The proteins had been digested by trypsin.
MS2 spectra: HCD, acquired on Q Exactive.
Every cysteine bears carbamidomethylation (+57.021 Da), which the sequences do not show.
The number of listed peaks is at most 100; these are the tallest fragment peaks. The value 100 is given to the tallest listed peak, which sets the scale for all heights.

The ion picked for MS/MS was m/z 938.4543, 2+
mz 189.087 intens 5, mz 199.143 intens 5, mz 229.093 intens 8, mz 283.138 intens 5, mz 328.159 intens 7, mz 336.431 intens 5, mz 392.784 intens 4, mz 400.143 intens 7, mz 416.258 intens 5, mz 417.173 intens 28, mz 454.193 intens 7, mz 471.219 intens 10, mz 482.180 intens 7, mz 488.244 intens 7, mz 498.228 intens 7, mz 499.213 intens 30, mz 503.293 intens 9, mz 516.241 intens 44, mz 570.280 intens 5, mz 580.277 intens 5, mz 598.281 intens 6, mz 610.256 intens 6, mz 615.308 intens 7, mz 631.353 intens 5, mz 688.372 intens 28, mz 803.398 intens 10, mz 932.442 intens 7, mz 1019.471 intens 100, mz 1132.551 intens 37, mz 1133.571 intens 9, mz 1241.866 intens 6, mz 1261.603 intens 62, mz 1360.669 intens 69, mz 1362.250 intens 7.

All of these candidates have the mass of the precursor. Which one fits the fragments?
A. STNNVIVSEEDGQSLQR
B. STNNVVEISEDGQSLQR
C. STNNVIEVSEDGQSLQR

Answer: B (STNNVVEISEDGQSLQR). How many b and y ions match? 10 for A, 14 for B and 11 for C.

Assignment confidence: high, 99%
What each peak is:
y9 1019.47
y12 1360.67
y11 1261.60
b5 516.24
y10 1132.55
b5-NH3 499.21
y6 688.37
b4 417.17
y7 803.40
y4 503.29
int(NN) 229.09
b4-NH3 400.14
b5-H2O 498.23
y8 932.44
a5 488.24
int(NNV) 328.16
b6 615.31
b6-NH3 598.28
y5 631.35
y3 416.26
int(VV) 199.14
b2 189.09